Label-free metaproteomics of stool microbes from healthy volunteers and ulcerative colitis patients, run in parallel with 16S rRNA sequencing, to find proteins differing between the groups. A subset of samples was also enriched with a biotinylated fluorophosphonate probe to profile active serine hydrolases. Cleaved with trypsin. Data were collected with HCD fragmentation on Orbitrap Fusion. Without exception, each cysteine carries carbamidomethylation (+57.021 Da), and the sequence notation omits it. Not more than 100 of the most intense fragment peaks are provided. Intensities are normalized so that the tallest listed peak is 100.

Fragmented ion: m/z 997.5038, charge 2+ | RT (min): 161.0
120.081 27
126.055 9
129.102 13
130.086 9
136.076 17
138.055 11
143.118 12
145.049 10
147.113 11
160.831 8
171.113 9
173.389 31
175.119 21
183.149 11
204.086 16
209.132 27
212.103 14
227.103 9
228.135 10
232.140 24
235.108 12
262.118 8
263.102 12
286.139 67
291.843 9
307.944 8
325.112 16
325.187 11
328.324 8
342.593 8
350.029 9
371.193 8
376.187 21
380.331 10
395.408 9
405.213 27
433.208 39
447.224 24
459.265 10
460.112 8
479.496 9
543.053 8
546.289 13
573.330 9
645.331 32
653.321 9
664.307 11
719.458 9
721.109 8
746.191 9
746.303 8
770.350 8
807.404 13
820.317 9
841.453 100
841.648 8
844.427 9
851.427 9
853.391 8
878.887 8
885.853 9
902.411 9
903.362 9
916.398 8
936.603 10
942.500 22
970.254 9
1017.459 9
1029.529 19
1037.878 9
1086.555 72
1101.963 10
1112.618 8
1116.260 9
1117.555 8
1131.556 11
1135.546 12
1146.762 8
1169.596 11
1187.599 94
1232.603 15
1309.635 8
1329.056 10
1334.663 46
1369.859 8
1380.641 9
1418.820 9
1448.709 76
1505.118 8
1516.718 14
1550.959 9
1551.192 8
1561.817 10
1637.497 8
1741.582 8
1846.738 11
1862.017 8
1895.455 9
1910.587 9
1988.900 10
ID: AVDFINFTGSTPVGENIGR
Match probability: 99%
Could also be: n/a
Mods: none
Explained intensity: 53%
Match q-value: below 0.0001
Marked peaks: {"immonium F": 120.081, "a2": 143.118, "b2": 171.113, "y1": 175.119, "internal IN": 228.135, "y2": 232.140, "internal DF-CO": 235.108, "internal NF": 262.118, "internal DF": 263.102, "b3": 286.139, "internal DFI": 376.187, "a4": 405.213, "b4": 433.208, "y4": 459.265, "b5": 546.289, "y6": 645.331, "b7": 807.404, "y8": 841.453, "y9": 942.500, "y10": 1029.529, "y11": 1086.555, "b11-H2O": 1135.546, "y12-H2O": 1169.596, "y12": 1187.599, "b12-H2O": 1232.603, "y13": 1334.663, "y14": 1448.709}